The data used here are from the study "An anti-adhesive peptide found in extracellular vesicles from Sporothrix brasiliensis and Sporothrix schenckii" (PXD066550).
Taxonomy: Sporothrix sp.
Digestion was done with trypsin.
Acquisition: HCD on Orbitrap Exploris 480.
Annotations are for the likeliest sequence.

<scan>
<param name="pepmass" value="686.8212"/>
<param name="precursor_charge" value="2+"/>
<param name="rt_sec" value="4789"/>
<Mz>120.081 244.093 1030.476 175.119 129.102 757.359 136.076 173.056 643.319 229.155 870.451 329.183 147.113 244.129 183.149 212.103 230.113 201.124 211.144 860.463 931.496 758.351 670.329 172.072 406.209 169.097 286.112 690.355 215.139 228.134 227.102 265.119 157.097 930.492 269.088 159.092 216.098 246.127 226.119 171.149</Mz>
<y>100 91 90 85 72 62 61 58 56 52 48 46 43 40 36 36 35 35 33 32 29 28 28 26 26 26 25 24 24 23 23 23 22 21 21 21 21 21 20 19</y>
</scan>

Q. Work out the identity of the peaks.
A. 175.119 (y1), 643.319 (y5), 757.359 (y6), 870.451 (y7), 1030.476 (y8), 173.056 (b2), 244.093 (b3), 216.098 (a3), 228.134 (internal-GAV), 120.081 (Imm-F)

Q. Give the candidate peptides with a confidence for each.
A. DGAVC(+57.02)INFSSFR
Match probability: 99%